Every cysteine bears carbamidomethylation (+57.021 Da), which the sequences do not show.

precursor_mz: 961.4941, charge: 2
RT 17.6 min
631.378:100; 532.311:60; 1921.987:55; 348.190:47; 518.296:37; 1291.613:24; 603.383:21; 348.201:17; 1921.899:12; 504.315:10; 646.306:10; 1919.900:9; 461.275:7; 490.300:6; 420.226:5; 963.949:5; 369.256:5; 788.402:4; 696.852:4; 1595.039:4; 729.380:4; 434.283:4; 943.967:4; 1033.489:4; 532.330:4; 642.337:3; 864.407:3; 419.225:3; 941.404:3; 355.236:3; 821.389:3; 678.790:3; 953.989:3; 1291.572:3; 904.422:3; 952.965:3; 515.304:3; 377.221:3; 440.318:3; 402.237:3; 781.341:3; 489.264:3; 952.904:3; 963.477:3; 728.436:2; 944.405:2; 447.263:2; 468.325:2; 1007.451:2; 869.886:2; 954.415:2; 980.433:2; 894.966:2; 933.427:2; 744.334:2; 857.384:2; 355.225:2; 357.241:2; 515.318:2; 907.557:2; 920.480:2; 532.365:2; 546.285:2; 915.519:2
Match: IAYLAVPASSQSTDLETR, probability 0.90
Modifications: none | Precursor mass error: -2.9 ppm | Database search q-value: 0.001 | Precursor neutral mass: 1920.974 Da | Stretches of unproven order: I1-Y3, A8-Q11, S12-D14, L15-R18
Labelled peaks:
631.378:100 = b6+; 532.311:60 = b5+; 1921.987:55 = parent+; 348.190:47 = b3+; 518.296:37 = y4+; 1291.613:24 = y12+; 603.383:21 = a6+; 348.201:17 = none; 1921.899:12 = none; 504.315:10 = a5+; 646.306:10 = y12++; 1919.900:9 = none; 461.275:7 = b4+; 490.300:6 = none; 420.226:5 = none; 963.949:5 = none; 369.256:5 = none; 788.402:4 = none; 696.852:4 = none; 1595.039:4 = none; 729.380:4 = none; 434.283:4 = none; 943.967:4 = none; 1033.489:4 = none; 532.330:4 = none; 642.337:3 = none; 864.407:3 = none; 419.225:3 = internal-AYLA; 941.404:3 = none; 355.236:3 = none; 821.389:3 = y7+; 678.790:3 = none; 953.989:3 = none; 1291.572:3 = none; 904.422:3 = none; 952.965:3 = none; 515.304:3 = none; 377.221:3 = none; 440.318:3 = none; 402.237:3 = none; 781.341:3 = none; 489.264:3 = none; 952.904:3 = none; 963.477:3 = none; 728.436:2 = b7+; 944.405:2 = none; 447.263:2 = none; 468.325:2 = none; 1007.451:2 = none; 869.886:2 = none; 954.415:2 = none; 980.433:2 = none; 894.966:2 = none; 933.427:2 = none; 744.334:2 = none; 857.384:2 = none; 355.225:2 = none; 357.241:2 = none; 515.318:2 = none; 907.557:2 = none; 920.480:2 = none; 532.365:2 = none; 546.285:2 = none; 915.519:2 = none

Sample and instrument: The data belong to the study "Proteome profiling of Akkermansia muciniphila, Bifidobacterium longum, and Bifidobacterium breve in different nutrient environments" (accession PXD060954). The sample was taken from Akkermansia muciniphila ATCC BAA-835. Sample details: strain: ATCC BAA-835; treatment: monoculture; medium: BHI base medium; material: cell pellet; time: 24 h. The proteins had been digested by trypsin. The spectra were recorded on timsTOF Pro.